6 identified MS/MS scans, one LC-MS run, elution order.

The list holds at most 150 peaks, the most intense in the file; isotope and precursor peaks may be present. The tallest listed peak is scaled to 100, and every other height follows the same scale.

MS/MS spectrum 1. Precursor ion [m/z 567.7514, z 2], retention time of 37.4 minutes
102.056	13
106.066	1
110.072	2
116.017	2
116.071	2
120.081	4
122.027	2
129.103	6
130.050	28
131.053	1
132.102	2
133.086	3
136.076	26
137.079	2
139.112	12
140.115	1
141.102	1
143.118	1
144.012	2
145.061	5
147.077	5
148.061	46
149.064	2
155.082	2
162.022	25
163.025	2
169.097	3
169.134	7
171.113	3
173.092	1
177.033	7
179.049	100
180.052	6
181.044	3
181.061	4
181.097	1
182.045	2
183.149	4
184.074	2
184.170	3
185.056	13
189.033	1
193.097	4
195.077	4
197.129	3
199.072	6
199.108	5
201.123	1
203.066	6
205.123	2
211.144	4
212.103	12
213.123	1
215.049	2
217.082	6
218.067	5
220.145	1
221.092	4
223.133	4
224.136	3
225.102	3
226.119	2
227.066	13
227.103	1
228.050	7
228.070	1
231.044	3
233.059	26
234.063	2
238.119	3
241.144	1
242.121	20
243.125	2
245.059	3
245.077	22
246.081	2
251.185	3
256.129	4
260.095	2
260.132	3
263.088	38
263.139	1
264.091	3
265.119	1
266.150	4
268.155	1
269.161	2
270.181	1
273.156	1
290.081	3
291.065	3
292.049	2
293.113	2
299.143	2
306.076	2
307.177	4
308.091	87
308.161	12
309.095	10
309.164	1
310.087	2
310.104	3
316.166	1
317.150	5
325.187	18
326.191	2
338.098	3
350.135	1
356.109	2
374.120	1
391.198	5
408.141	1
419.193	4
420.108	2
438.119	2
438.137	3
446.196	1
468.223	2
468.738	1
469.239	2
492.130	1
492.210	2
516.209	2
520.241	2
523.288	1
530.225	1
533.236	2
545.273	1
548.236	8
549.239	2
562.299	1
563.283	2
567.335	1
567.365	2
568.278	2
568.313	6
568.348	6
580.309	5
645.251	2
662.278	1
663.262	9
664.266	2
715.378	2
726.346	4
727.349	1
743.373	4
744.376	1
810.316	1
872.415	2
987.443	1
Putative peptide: NPLPTGYEDE [secure]
Molecular formula: C49H71N11O20 | Calculated mass: 1133.4877 Da | Share of listed intensity explained: 34% | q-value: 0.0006 | Species: Mus musculus | Neutral mass: 1133.488 Da
Explained peaks:
| m/z | ion |
|---|---|
| 148.061 | y1 |
| 263.088 | y2 |
| 130.050 | y1-H2O |
| 136.076 | immonium Y |
| 245.077 | y2-H2O |
| 325.187 | b3 |
| 102.056 | immonium E |
| 308.161 | b3-NH3 |
| 212.103 | b2 |
| 663.262 | int(PTGYED) |
| 548.236 | int(PTGYE) |
| 580.309 | b6 |
| 419.193 | int(PTGY) |
| 307.177 | b3-H2O |
| 743.373 | b7 |
| 195.077 | b2-NH3 |
| 726.346 | b7-NH3 |
| 256.129 | int(PTG) |
| 238.119 | int(PTG-H2O) |
| 264.091 | y2 isotope |
| 563.283 | b6-NH3 |
| 872.415 | b8 |
| 137.079 | immonium Y isotope |
| 664.266 | int(PTGYED) isotope |
| 326.191 | b3 isotope |
| 149.064 | y1 isotope |
| 549.239 | int(PTGYE) isotope |
| 246.081 | y2-H2O isotope |
| 715.378 | a7 |
| 350.135 | int(GYE) |
| 987.443 | b9 |
| 374.120 | y3-H2O |
| 562.299 | b6-H2O |
| 523.288 | b5 |
| 309.164 | b3-NH3 isotope |
| 744.376 | b7 isotope |
| 408.141 | int(YED) |
| 727.349 | b7-NH3 isotope |
| 131.053 | y1-H2O isotope |
| 810.316 | y7 |

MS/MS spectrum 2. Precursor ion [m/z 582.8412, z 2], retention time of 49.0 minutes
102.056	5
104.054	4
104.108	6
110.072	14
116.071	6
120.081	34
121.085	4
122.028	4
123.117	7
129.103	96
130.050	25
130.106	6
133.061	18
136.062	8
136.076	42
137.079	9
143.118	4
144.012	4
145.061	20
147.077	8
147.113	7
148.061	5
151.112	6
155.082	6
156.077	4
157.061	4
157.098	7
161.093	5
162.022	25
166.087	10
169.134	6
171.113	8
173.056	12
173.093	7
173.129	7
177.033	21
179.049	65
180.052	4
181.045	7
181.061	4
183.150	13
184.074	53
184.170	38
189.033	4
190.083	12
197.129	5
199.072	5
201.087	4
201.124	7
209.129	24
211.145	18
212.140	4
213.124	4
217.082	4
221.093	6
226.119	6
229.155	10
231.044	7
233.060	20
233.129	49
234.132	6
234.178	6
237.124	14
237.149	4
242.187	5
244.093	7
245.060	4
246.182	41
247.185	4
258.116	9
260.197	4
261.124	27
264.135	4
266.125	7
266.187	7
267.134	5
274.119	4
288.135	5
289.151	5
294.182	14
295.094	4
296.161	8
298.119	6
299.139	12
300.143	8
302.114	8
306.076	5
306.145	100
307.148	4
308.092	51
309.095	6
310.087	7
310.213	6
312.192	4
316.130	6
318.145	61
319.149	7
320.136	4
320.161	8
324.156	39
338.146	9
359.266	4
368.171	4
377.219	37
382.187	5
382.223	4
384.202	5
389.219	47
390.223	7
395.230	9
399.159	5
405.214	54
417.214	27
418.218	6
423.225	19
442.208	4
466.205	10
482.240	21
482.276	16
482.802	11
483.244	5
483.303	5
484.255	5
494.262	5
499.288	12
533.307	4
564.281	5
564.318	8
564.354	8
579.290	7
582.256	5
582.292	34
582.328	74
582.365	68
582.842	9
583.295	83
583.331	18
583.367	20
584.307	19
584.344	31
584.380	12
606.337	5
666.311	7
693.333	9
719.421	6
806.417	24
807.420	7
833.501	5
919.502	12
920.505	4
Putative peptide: AEHQINLIKV [probable]
Molecular formula: C52H89N15O15 | Calculated mass: 1163.6663 Da | Share of listed intensity explained: 9% | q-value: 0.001 | Species: Mus musculus | Neutral mass: 1163.668 Da
Explained peaks:
| m/z | ion |
|---|---|
| 246.182 | y2 |
| 806.417 | b7 |
| 110.072 | immonium H |
| 919.502 | b8 |
| 482.802 | y8^2+ |
| 466.205 | b4 |
| 229.155 | y2-NH3 |
| 338.146 | b3 |
| 693.333 | b6 |
| 582.842 | parent^2+ |
| 807.420 | b7 isotope |
| 173.093 | a2 |
| 579.290 | b5 |
| 102.056 | immonium E |
| 483.303 | y8^2+ isotope |
| 920.505 | b8 isotope |
| 320.136 | b3-H2O |
| 201.087 | b2 |
| 247.185 | y2 isotope |
| 359.266 | y3 |

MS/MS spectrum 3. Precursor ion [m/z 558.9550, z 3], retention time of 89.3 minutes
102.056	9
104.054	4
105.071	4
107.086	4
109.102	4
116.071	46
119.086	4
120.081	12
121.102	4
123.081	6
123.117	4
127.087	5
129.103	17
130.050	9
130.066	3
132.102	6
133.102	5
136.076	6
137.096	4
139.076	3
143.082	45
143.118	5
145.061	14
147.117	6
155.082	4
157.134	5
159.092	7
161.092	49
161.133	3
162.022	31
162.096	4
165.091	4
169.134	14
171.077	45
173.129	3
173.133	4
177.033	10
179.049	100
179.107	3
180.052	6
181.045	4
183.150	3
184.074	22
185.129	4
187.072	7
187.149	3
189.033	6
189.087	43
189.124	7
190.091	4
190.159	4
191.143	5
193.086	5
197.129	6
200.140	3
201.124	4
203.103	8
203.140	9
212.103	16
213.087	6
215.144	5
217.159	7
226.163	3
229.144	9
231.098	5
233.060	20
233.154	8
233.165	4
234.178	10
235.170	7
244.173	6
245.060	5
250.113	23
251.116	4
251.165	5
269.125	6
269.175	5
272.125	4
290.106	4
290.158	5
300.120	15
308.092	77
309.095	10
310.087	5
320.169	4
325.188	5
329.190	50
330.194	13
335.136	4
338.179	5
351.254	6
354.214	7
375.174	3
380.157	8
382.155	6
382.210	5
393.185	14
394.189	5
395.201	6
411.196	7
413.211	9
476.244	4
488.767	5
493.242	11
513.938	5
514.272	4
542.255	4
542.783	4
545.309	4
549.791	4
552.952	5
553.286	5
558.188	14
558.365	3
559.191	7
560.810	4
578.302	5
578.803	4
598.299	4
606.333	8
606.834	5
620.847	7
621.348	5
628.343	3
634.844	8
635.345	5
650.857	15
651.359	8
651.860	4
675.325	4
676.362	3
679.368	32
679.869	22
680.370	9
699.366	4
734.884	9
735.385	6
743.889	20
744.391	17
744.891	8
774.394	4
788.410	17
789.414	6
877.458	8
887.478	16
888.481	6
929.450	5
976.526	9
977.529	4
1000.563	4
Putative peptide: STEGPNLVTRCKDALA [probable]
Molecular formula: C69H119N21O25S | Calculated mass: 1673.8407 Da | Share of listed intensity explained: 26% | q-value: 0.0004 | Species: Mus musculus | Neutral mass: 1673.843 Da
Explained peaks:
| m/z | ion |
|---|---|
| 161.092 | a2 |
| 171.077 | b2-H2O |
| 189.087 | b2 |
| 679.368 | y13^2+ |
| 679.869 | y13^2+ isotope |
| 743.889 | y14^2+ |
| 744.391 | y14^2+ isotope |
| 300.120 | b3-H2O |
| 650.857 | y12^2+ |
| 102.056 | immonium E |
| 976.526 | y9 |
| 734.884 | y14-H2O^2+ |
| 680.370 | y13^2+ 2nd isotope |
| 203.140 | y2 |
| 651.359 | y12^2+ isotope |
| 877.458 | y8 |
| 744.891 | y14^2+ 2nd isotope |
| 269.125 | int(GPN) |
| 735.385 | y14-H2O^2+ isotope |
| 553.286 | parent-H2O^3+ isotope |
| 552.952 | parent-H2O^3+ |
| 488.767 | y9^2+ |
| 382.210 | int(GPNL) |
| 325.188 | int(PNL) |
| 185.129 | y2-H2O |
| 977.529 | y9 isotope |
| 651.860 | y12^2+ 2nd isotope |
| 162.096 | a2 isotope |
| 545.309 | y10^2+ |
| 190.091 | b2 isotope |

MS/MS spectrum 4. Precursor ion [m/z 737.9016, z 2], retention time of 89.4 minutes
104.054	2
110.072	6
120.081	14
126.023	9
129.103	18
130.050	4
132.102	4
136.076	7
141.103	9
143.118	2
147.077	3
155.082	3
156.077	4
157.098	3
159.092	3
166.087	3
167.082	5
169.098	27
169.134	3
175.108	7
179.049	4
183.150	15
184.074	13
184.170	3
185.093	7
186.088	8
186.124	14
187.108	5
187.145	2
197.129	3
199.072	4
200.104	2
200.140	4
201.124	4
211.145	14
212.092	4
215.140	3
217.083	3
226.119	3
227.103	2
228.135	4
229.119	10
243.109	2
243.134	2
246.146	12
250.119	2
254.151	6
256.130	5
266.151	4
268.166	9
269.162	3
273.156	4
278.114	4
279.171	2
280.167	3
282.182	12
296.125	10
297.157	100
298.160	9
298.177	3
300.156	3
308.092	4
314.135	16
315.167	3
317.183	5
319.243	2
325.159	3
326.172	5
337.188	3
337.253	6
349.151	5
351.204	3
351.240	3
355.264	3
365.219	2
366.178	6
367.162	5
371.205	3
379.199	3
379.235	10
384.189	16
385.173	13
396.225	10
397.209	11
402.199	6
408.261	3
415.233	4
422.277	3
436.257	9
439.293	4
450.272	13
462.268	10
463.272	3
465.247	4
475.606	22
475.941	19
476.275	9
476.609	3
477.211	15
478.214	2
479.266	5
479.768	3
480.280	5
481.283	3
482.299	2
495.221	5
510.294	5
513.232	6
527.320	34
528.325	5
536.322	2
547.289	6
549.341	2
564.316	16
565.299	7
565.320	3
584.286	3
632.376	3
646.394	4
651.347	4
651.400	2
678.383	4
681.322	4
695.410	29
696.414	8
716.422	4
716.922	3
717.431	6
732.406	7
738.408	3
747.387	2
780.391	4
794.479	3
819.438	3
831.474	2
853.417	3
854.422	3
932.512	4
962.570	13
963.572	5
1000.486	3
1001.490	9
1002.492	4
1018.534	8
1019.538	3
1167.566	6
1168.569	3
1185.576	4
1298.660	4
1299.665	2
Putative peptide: [+42.0106]-SSPAQPAVPAPLANL [secure]
Molecular formula: C66H107N17O21 | Calculated mass: 1473.7827 Da | Share of listed intensity explained: 44% | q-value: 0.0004 | Species: Mus musculus | Neutral mass: 1473.789 Da
Explained peaks:
| m/z | ion |
|---|---|
| 297.157 | int(PAQ) |
| 527.320 | y5 |
| 695.410 | y7 |
| 384.189 | int(SPAQ) |
| 314.135 | b3 |
| 564.316 | int(PAQPAV) |
| 385.173 | b4 |
| 450.272 | int(PAPLA) |
| 962.570 | y10 |
| 282.182 | int(APL) |
| 246.146 | y2 |
| 296.125 | b3-H2O |
| 229.119 | y2-NH3 |
| 396.225 | int(QPAV) |
| 379.235 | int(PAPL) |
| 436.257 | int(PAVPA) |
| 268.166 | int(PAV) |
| 298.160 | int(PAQ) isotope |
| 696.414 | y7 isotope |
| 513.232 | b5 |
| 367.162 | b4-H2O |
| 510.294 | y5-NH3 |
| 256.130 | int(SPA) |
| 528.325 | y5 isotope |
| 317.183 | y3 |
| 495.221 | b5-H2O |
| 963.572 | y10 isotope |
| 132.102 | y1 |
| 780.391 | b8 |
| 465.247 | int(PAQPA) |
| 130.050 | b1 |
| 199.072 | b2-H2O |
| 681.322 | b7 |
| 228.135 | y2-H2O |
| 266.151 | int(PAP) |
| 678.383 | y7-NH3 |
| 565.320 | int(PAQPAV) isotope |
| 794.479 | y8 |
| 217.083 | b2 |
| 300.156 | y3-NH3 |
| 365.219 | int(PAVP) |

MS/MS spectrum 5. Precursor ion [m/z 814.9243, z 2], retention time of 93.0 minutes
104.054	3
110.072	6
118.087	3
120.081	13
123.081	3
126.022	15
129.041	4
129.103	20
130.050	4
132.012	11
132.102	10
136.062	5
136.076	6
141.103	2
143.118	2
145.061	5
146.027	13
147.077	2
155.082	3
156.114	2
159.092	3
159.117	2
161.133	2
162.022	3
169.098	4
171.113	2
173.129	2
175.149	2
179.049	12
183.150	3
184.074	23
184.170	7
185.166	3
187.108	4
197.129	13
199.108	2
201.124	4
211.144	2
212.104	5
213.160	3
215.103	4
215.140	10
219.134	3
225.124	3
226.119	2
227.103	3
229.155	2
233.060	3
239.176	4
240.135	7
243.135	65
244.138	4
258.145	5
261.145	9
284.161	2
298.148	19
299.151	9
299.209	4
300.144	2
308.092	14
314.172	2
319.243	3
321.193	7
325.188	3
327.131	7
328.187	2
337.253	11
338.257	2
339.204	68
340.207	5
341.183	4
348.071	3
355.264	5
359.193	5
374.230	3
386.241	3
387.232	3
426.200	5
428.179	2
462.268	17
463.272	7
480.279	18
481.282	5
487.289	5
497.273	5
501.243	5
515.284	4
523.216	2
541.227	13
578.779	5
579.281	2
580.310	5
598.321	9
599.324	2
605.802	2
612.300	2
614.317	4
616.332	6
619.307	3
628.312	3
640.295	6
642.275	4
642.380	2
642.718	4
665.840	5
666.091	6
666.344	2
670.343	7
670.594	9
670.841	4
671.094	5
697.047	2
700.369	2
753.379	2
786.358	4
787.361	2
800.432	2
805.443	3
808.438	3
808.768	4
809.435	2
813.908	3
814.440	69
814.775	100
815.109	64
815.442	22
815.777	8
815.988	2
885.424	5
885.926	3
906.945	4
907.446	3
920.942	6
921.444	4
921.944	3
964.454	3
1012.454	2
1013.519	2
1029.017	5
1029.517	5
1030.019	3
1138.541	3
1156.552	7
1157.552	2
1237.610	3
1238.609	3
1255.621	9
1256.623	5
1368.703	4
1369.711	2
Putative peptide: EKSGLTPNDVDVIEL [secure]
Molecular formula: C70H117N17O27 | Calculated mass: 1627.8305 Da | Share of listed intensity explained: 21% | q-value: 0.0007 | Species: Mus musculus | Neutral mass: 1627.834 Da
Explained peaks:
| m/z | ion |
|---|---|
| 243.135 | y2-H2O |
| 541.227 | int(PNDVD) |
| 132.102 | y1 |
| 598.321 | b6-H2O |
| 261.145 | y2 |
| 1255.621 | b12 |
| 240.135 | b2-H2O |
| 327.131 | int(PND) |
| 1156.552 | b11 |
| 616.332 | b6 |
| 640.295 | int(PNDVDV) |
| 497.273 | b5-H2O |
| 426.200 | int(PNDV) |
| 578.779 | b11^2+ |
| 258.145 | b2 |
| 487.289 | a5 |
| 359.193 | int(SGLT) |
| 1256.623 | b12 isotope |
| 244.138 | y2-H2O isotope |
| 515.284 | b5 |
| 1368.703 | b13 |
| 1237.610 | b12-H2O |
| 628.312 | b12^2+ |
| 374.230 | y3 |
| 619.307 | b12-H2O^2+ |
| 1138.541 | b11-H2O |
| 1238.609 | b12-H2O isotope |
| 386.241 | int(KSGL) |
| 1013.519 | y9 |
| 1157.552 | b11 isotope |
| 579.281 | b11^2+ isotope |
| 599.324 | b6-H2O isotope |
| 328.187 | int(DVI) |
| 1369.711 | b13 isotope |
| 428.179 | int(TPND) |
| 314.172 | int(VDV) |

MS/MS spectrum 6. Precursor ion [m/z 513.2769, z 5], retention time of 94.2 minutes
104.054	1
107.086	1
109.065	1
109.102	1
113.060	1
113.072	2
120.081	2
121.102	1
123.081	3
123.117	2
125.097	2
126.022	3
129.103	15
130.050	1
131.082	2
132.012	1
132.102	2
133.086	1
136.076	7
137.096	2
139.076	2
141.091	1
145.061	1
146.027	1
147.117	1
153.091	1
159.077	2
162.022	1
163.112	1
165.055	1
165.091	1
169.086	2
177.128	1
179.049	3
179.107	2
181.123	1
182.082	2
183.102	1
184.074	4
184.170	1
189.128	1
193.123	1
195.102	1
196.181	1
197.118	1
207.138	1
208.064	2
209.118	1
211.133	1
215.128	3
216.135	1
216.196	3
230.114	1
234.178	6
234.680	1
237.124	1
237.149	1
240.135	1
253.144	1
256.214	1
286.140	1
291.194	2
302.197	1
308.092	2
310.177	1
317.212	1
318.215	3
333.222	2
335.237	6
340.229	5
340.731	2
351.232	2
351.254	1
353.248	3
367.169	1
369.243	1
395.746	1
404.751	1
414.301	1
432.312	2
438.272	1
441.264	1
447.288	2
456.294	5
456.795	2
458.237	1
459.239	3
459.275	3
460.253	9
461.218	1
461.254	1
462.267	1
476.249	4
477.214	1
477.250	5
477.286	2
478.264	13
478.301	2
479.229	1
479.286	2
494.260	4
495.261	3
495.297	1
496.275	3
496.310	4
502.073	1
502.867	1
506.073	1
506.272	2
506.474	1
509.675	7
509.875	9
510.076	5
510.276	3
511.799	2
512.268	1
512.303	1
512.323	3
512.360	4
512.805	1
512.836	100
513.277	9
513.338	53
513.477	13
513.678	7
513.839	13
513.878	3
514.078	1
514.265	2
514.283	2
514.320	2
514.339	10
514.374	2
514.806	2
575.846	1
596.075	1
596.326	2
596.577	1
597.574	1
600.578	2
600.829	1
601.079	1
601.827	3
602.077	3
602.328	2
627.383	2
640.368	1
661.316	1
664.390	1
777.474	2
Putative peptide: GTSKESAMKTYVEKVDELKKKY [probable]
Molecular formula: C113H188N28O37S | Calculated mass: 2561.3411 Da | Share of listed intensity explained: 17% | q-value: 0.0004 | Species: Mus musculus | Neutral mass: 2561.348 Da
Explained peaks:
| m/z | ion |
|---|---|
| 513.477 | parent^5+ isotope |
| 509.875 | parent-NH3^5+ |
| 513.277 | parent^5+ |
| 513.678 | parent^5+ 2nd isotope |
| 136.076 | immonium Y |
| 509.675 | parent-H2O^5+ |
| 510.076 | parent-NH3^5+ isotope |
| 340.229 | y5^2+ |
| 513.878 | parent^5+ 3rd isotope |
| 510.276 | parent-NH3^5+ 2nd isotope |
| 131.082 | a2 |
| 182.082 | y1 |
| 159.077 | b2 |
| 340.731 | y5^2+ isotope |
| 438.272 | y3 |
| 462.267 | y7^2+ |
| 640.368 | y10^2+ |
| 575.846 | y9^2+ |
| 104.054 | immonium M |
| 395.746 | y6-H2O^2+ |
| 310.177 | y2 |
| 661.316 | b7 |
| 404.751 | y6^2+ |

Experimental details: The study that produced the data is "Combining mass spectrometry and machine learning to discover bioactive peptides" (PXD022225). Sample origin: Mus musculus. Peptidome map of seven metabolically active mouse tissues (liver, muscle, ileum, brain, pancreas, epididymal and subcutaneous fat) from four diabetes-research mouse groups: leptin receptor-deficient db/db versus db/+ on C57BL/KS, and C57BL/6J on low-fat versus high-fat diet, with 12 animals per group. The data were used to train a machine learning model that ranks candidate bioactive peptides, some of which were then tested for function. Data were acquired on peptides that had not been treated with a protease. The peptide ions were fragmented by HCD.